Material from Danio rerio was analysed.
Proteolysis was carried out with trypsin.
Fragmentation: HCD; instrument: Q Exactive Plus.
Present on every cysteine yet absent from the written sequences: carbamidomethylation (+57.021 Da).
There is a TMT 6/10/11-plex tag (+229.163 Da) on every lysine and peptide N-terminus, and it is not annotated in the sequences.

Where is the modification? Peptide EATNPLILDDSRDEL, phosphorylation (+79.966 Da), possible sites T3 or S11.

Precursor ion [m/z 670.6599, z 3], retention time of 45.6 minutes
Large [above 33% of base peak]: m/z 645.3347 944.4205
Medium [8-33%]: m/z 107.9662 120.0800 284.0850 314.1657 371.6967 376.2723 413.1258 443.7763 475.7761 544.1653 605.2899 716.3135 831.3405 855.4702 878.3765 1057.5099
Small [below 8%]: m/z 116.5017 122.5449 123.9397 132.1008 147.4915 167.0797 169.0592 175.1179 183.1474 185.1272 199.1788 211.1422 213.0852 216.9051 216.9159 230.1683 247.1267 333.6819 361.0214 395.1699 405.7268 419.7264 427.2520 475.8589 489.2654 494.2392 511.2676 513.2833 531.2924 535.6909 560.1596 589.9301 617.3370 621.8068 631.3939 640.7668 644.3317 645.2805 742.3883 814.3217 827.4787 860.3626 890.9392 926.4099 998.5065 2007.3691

S11 bears the modification, and the peptide is EATNPLILDDS[+79.9663]RDEL. Judged by b3+ at 531.2924, b4+ at 645.3347 and b6+ at 855.4702, the fit is to S11 and not to T3.

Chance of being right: 99%
Ion assignments:
132.1008 y1+ +L
531.2924 b3+ +EAT
645.3347 b4+ +N
742.3883 b5+ +P
855.4702 b6+ +L
716.3135 y6-H3PO4+
831.3405 y7-H3PO4+
944.4205 y8-H3PO4+
1057.5099 y9-H3PO4+
513.2833 b3-H2O+
890.9392 b14-H3PO4++
617.3370 a4+
827.4787 a6+
230.1683 intact tag